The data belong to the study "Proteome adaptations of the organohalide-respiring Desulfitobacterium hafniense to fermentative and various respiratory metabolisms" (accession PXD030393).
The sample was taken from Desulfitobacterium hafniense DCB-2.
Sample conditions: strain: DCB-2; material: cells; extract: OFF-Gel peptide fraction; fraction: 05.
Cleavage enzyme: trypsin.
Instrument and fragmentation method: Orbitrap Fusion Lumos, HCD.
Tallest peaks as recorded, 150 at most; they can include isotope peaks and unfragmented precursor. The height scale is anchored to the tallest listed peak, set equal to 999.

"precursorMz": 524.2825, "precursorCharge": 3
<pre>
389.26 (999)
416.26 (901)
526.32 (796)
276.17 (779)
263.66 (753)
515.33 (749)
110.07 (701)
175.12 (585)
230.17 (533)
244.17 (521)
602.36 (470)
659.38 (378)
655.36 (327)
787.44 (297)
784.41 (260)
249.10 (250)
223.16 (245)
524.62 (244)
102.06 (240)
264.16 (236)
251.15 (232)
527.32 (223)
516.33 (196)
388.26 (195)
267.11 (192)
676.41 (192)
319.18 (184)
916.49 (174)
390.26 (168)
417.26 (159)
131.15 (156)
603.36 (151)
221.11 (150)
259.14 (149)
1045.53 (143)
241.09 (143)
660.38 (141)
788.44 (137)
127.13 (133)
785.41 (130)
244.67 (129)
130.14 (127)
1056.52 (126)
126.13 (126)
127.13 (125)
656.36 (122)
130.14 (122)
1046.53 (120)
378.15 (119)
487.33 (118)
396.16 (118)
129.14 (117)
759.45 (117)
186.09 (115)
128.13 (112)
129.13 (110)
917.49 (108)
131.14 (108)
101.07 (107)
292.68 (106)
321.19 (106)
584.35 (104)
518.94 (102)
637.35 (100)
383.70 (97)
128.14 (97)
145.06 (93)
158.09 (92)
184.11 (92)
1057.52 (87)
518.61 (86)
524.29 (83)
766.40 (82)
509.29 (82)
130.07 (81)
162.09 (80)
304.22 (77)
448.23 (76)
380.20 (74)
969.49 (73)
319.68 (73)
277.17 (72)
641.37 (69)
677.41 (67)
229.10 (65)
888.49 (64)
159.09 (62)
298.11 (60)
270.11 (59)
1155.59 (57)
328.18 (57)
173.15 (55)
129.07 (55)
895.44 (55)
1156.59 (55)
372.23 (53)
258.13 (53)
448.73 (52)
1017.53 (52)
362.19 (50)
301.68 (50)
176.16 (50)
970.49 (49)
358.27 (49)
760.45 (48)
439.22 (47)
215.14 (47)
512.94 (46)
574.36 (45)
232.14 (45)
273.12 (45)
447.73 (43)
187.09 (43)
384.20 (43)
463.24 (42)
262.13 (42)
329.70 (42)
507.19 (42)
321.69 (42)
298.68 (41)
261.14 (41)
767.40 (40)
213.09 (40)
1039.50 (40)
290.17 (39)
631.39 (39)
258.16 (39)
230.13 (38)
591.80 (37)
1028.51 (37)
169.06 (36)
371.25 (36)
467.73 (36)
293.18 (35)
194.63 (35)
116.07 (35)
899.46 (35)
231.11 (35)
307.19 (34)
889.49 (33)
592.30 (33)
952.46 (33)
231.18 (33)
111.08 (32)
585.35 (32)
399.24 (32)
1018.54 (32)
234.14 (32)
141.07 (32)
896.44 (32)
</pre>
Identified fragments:
y1 +R	175.12
y2 +T	276.17
y3 +I	389.26
y4 +H	526.32
y4++	263.66
y5 +E	655.36
y5++	328.18
y6 +E	784.41
y8 +GQ	969.49
y9 +S	1056.52
y10 +V	1155.59
b1 +[+229.1629]-W	416.26
b2 +V	515.33
b3 +S	602.36
b4 +G	659.38
b5 +Q	787.44
b6 +E	916.49
b7 +E	1045.53
b8++ +H	591.80
y1-NH3	158.09
y2-H2O	258.16
y2-NH3	259.14
y3-H2O	371.25
y3-NH3	372.23
y4-NH3	509.29
y5-H2O	637.35
y5-H2O++	319.18
y6-H2O	766.40
y6-H2O++	383.70
y7-NH3	895.44
y7-H2O++	447.73
y7-NH3++	448.23
y8-NH3	952.46
y9-NH3	1039.50
b3-H2O	584.35
b4-H2O	641.37
b6-NH3	899.46
b7-NH3	1028.51
a1	388.26
a2	487.33
a3	574.36
a4	631.39
a5	759.45
a6	888.49
a7	1017.53
p-NH3+++	518.61
p+++	524.29
int SG	145.06
int GQ	186.09
int IT	215.14
int HI-CO	223.16
int EH-H2O	249.10
int HI	251.15
int EH	267.11
int SGQ	273.12
int EHI-H2O	362.19
int EEH-H2O	378.15
int EHI	380.20
int EEH	396.16
Q immonium	101.07
E immonium	102.06
H immonium	110.07
W immonium	159.09
tag ion	230.17
reporter	126.13
reporter	127.13
reporter	127.13
reporter	128.13
reporter	128.14
reporter	129.13
reporter	129.14
reporter	130.14
reporter	130.14
reporter	131.14
reporter	131.15
H immonium M+1	111.08
tag ion M+1	231.18
y4++ M+1	264.16
y2 M+1	277.17
y5-H2O++ M+1	319.68
y6-H2O++ M+1	384.20
y3 M+1	390.26
b1 M+1	417.26
y7-NH3++ M+1	448.73
b2 M+1	516.33
p-NH3+++ M+1	518.94
y4 M+1	527.32
b3-H2O M+1	585.35
b8++ M+1	592.30
b3 M+1	603.36
y5 M+1	656.36
b4 M+1	660.38
a5 M+1	760.45
y6-H2O M+1	767.40
y6 M+1	785.41
b5 M+1	788.44
a6 M+1	889.49
y7-NH3 M+1	896.44
b6 M+1	917.49
y8 M+1	970.49
a7 M+1	1018.54
b7 M+1	1046.53
y9 M+1	1057.52
y10 M+1	1156.59
Peptide candidates:
#1 [+229.1629]-WVSGQEEHITR | confident
PTMs: a TMT 6/10/11-plex tag on the N-terminus; Formula: C66[13C]4H108N19[15N]O21; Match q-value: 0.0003; Protein: Short-chain dehydrogenase/reductase SDR (Dhaf_3341, B8G2K9); Precursor neutral mass: 1569.826 Da; Order taken from the database: none